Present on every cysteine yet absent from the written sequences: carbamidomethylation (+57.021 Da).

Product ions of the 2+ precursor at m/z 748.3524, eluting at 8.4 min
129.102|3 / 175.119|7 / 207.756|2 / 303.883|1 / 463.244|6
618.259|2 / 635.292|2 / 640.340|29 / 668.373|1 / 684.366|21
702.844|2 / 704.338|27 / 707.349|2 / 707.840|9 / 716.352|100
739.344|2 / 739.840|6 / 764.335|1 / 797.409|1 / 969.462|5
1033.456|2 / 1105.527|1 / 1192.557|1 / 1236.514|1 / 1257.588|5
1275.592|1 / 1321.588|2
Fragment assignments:
y1 175.119
y3 463.244
y5 635.292
y6 764.335
y9 1105.527
y10 1192.557
b9 1033.456
b11 1321.588
y5-NH3 618.259
y11-CH4SO 1275.592
b6-CH4SO 668.373
b7-CH4SO 797.409
b9-CH4SO 969.462
b11-CH4SO 1257.588
parent-CH4SO++ 716.352
parent-H2O++ 739.344
parent-NH3++ 739.840
Proposed sequence: RM(+15.99)SVIEEGDCKR
Assignment confidence: 90%
Close rivals: none close
PTMs: oxidation on M2 | Formula: C58H102N20O22S2 | Calculated monoisotopic mass: 1494.6919 Da | Source protein: Glycogen phosphorylase, brain form (PYGB, P11216) | Location: 428-439 | Organism: Homo sapiens | Neutral mass: 1494.690 Da | Order not fixed by the main ion series: R1-M2, V4-E6, G8-D9, C10-K11

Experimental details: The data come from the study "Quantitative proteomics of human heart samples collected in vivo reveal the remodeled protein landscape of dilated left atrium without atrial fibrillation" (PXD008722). Origin (species): Homo sapiens. The protein sample was treated with trypsin for digestion. MS/MS on Q Exactive, fragmentation by HCD.